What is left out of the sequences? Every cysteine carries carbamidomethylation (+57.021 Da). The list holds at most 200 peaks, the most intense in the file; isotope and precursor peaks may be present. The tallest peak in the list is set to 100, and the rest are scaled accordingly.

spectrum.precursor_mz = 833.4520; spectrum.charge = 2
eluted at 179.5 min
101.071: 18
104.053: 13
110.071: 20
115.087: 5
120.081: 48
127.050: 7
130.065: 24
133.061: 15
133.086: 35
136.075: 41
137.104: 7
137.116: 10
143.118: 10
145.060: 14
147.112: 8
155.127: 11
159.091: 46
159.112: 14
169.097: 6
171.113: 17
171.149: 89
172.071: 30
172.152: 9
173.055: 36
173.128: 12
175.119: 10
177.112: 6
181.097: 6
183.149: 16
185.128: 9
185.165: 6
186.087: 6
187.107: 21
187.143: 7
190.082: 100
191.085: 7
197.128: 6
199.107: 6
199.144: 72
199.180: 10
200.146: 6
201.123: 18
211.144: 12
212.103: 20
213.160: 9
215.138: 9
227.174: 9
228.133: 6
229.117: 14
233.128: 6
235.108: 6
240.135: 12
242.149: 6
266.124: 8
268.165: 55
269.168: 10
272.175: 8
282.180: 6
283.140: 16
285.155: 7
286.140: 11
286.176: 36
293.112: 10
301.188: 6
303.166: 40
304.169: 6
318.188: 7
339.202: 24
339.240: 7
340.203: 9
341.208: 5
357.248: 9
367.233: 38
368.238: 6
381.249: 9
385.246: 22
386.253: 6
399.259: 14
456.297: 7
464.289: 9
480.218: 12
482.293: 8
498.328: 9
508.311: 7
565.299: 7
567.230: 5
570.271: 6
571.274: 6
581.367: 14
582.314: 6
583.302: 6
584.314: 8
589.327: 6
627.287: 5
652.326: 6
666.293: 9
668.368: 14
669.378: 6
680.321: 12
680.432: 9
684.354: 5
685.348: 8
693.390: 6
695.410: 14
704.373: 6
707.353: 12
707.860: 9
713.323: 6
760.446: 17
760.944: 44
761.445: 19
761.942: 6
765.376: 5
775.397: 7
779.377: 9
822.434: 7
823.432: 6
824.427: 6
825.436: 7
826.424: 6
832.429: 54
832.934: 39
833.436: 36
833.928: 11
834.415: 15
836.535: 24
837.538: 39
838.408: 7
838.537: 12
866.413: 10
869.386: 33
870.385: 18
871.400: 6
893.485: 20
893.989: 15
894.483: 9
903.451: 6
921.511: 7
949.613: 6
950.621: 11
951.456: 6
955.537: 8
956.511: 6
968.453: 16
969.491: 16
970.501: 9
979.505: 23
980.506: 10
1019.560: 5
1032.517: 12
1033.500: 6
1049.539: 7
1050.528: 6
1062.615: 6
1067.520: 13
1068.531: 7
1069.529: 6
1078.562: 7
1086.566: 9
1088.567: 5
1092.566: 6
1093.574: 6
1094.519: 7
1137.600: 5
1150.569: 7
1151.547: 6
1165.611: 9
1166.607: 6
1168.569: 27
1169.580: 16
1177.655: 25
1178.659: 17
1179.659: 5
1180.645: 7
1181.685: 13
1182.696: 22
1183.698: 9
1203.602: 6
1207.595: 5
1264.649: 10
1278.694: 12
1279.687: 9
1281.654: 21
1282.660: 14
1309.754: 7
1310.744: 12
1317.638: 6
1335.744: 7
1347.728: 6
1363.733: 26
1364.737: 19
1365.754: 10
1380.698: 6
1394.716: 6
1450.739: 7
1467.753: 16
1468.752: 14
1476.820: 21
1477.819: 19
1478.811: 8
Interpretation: VVSVLTVVHQDWLNG
Estimated probability: 0.99
Molecular formula: C76H120N20O22; Calculated mass: 1664.8886 Da; Precursor mass error: +0.5 ppm; Bonds covered: 10 of 14; Protein: Immunoglobulin heavy constant gamma 2 (IGHG2, P01859); Position in protein: 181-195; Protein's organism: Homo sapiens; Measured neutral mass: 1664.889 Da; Order taken from the database: H9-D11, N14-G15
Matched peaks: 190.08 y2; 303.17 y3; 869.39 y7; 968.45 y8; 1067.52 y9; 1168.57 y10; 1281.65 y11; 1467.75 y13; 199.14 b2; 286.18 b3; 385.25 b4; 498.33 b5; 1177.66 b11; 589.33 b11++; 1363.73 b12; 1476.82 b13; 172.07 y2-H2O; 173.06 y2-NH3; 285.16 y3-H2O; 286.14 y3-NH3; 1150.57 y10-H2O; 1151.55 y10-NH3; 1450.74 y13-NH3; 775.40 y14-NH3++; 268.17 b3-H2O; 367.23 b4-H2O; 581.37 b6-H2O; 680.43 b7-H2O; 171.15 a2; 357.25 a4; 1335.74 a12; 159.11 internal VS-CO; 169.10 internal VS-H2O; 173.13 internal TV-CO; 185.17 internal VL-CO; 187.11 internal VS; 187.14 internal LT-CO; 197.13 internal LT-H2O; 201.12 internal TV; 213.16 internal VL; 215.14 internal LT; 228.13 internal LN; 266.12 internal HQ; 399.26 internal VSVL; 480.22 internal VHQD; 567.23 internal HQDW; 101.07 imm(Q); 110.07 imm(H); 159.09 imm(W); 172.15 a2 13C; 191.09 y2 13C; 200.15 b2 13C; 269.17 b3-H2O 13C; 304.17 y3 13C; 368.24 b4-H2O 13C; 386.25 b4 13C; 870.39 y7 13C; 1068.53 y9 13C; 1069.53 y9 13C2; 1169.58 y10 13C; 1178.66 b11 13C; 1179.66 b11 13C2; 1282.66 y11 13C; 1364.74 b12 13C; 1468.75 y13 13C; 1477.82 b13 13C; 1478.81 b13 13C2

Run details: Sampled organism(s): Homo sapiens. Sample conditions: material: breast tumour tissue (FFPE) spiked with super-SILAC mix. For these spectra the fragmentation method was HCD.